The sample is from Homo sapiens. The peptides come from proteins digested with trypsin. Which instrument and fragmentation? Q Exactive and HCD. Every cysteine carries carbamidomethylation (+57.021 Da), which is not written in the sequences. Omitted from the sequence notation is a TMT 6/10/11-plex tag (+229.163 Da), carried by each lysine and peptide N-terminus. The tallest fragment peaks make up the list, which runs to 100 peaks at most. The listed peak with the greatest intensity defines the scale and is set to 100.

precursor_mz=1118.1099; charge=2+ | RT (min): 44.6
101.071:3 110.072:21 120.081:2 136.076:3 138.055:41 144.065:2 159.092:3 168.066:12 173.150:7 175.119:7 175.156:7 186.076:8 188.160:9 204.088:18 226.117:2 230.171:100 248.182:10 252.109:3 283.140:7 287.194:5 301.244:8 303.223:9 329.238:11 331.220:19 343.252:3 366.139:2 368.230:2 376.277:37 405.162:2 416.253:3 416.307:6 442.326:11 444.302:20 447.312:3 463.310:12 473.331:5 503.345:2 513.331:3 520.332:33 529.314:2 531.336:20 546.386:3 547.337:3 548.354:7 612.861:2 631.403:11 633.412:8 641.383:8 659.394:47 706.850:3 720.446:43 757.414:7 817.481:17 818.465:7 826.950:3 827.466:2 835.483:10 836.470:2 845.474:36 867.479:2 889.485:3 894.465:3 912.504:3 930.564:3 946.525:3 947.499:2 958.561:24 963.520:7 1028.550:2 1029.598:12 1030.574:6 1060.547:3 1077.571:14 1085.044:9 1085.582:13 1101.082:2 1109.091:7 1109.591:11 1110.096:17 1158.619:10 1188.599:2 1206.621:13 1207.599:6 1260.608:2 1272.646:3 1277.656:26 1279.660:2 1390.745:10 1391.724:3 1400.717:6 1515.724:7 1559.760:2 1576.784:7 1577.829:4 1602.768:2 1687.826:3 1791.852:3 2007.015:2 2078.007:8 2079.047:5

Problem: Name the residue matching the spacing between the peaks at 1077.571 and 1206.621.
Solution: Peak-to-peak difference 129.050; matches glutamate (E), residue mass 129.043.

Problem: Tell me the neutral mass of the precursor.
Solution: Multiplying (m/z − 1.00728) by 2 gives a neutral mass of 2234.205 Da.

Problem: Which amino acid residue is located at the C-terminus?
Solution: The residue is lysine (K).

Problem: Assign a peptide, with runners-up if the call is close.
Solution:
1) TLSQWIAENQDSLGSK (confidence 99%)

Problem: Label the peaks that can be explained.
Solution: 101.071 imm Q, 159.092 imm W, 230.171 tag ion, 303.223 a(1), 331.220 b(1), 376.277 y(1), 416.307 a(2), 444.302 b(2), 463.310 y(2), 503.345 a(3), 513.331 b(3)-H2O, 520.332 y(3), 531.336 b(3), 631.403 a(4), 633.412 y(4), 641.383 b(4)-H2O, 659.394 b(4), 720.446 y(5), 817.481 a(5), 827.466 b(5)-H2O, 835.483 y(6), 845.474 b(5), 930.564 a(6), 958.561 b(6), 963.520 y(7), 1029.598 b(7), 1060.547 y(8)-NH3, 1077.571 y(8), 1109.091 precursor-H2O 2+, 1109.591 precursor-NH3 2+, 1110.096 precursor-NH3 2+ isotope, 1188.599 y(9)-H2O, 1206.621 y(9), 1277.656 y(10), 1390.745 y(11)

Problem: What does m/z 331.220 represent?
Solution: m/z 331.220 is assigned as b(1), that is, the first residue (T), charge 1+.

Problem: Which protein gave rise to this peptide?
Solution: Mannose-6-phosphate isomerase (MPI, P34949), residues 70 to 85.